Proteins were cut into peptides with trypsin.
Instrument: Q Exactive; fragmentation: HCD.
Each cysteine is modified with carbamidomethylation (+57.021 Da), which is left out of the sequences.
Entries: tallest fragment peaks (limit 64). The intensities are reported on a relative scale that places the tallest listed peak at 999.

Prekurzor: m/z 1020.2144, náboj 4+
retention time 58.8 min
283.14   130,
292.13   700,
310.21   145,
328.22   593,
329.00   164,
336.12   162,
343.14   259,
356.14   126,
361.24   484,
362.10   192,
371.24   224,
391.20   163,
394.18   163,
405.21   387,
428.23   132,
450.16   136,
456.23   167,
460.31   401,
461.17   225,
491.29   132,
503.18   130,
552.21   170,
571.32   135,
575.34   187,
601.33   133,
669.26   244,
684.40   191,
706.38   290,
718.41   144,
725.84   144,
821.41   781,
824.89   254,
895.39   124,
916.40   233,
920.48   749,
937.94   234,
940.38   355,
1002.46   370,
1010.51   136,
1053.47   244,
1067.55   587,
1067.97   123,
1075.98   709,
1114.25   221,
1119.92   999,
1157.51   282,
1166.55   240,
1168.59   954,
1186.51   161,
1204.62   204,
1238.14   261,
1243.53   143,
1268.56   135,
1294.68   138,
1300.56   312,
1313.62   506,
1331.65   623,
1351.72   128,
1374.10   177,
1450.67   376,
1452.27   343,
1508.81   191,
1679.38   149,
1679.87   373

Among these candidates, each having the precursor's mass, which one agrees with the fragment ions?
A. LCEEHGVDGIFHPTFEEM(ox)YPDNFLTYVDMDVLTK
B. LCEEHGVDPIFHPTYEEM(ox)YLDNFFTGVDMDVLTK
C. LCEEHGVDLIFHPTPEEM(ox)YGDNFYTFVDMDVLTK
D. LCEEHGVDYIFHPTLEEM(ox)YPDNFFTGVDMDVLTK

Choice C (LCEEHGVDLIFHPTPEEM(ox)YGDNFYTFVDMDVLTK). The number of matched b and y ions is 9 for A, 9 for B, 25 for C and 9 for D.

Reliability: 0.99
Ions assigned: 336.12 int YGD, 356.14 int PEE, 361.24 y3, 362.10 int DMD, 450.16 int YGDN, 460.31 y4, 461.17 int VDMD, 503.18 int PEEM(ox), 575.34 y5, 669.26 b5, 706.38 y6, 725.84 b12 2+, 821.41 y7, 824.89 b14 2+, 916.40 b23 3+, 920.48 y8, 937.94 b16 2+, 940.38 b8, 1002.46 b17 2+, 1053.47 b9, 1067.55 y9, 1075.98 b18 2+, 1157.51 b19 2+, 1166.55 b10, 1168.59 y10, 1243.53 b21 2+, 1300.56 b22 2+, 1313.62 b11, 1331.65 y11, 1374.10 b23 2+, 1450.67 b12